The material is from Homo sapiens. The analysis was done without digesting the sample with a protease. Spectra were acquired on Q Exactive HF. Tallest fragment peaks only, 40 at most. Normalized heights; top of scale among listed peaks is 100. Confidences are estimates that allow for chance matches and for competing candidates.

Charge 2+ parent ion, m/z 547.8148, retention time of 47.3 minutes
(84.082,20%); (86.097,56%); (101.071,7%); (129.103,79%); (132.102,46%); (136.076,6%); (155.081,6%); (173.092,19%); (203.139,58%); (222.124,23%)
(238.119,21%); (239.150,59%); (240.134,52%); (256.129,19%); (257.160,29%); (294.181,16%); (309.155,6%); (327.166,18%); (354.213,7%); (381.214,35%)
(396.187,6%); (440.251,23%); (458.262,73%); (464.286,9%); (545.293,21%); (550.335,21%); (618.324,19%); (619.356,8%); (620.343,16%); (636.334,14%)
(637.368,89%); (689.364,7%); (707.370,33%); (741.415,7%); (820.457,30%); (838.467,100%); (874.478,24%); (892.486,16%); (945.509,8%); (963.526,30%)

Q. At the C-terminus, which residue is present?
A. Leucine or isoleucine [L/I].

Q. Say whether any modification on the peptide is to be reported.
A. No, there is none to report.

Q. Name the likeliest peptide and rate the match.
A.
  KQPPVSPGTAL, 0.99

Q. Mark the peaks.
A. 84.082 = immonium K-NH3, 86.097 = immonium L/I, 101.071 = immonium Q, 132.102 = y1, 155.081 = PG internal, 173.092 = TA internal, 203.139 = y2, 238.119 = PGT-H2O internal, 239.150 = b2-H2O, 240.134 = b2-NH3, 256.129 = PGT internal, 257.160 = b2, 294.181 = PPV internal, 327.166 = PGTA internal, 354.213 = b3, 381.214 = PPVS internal, 440.251 = y5-H2O, 458.262 = y5, 545.293 = y6, 550.335 = b5, 619.356 = b6-H2O, 620.343 = b6-NH3, 637.368 = b6, 741.415 = y8, 820.457 = y9-H2O, 838.467 = y9, 874.478 = b9-H2O, 892.486 = b9, 945.509 = b10-H2O, 963.526 = b10

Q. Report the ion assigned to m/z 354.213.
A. Identity of m/z 354.213: b3 - the first 3 residues (KQP), charge 1+.

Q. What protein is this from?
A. High mobility group protein HMG-I/HMG-Y (HMGA1, P17096), residues 31 to 41.

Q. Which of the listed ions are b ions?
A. b2, b3, b5, b6, b9 and b10.

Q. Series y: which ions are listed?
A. y1, y2, y5, y6, y8 and y9.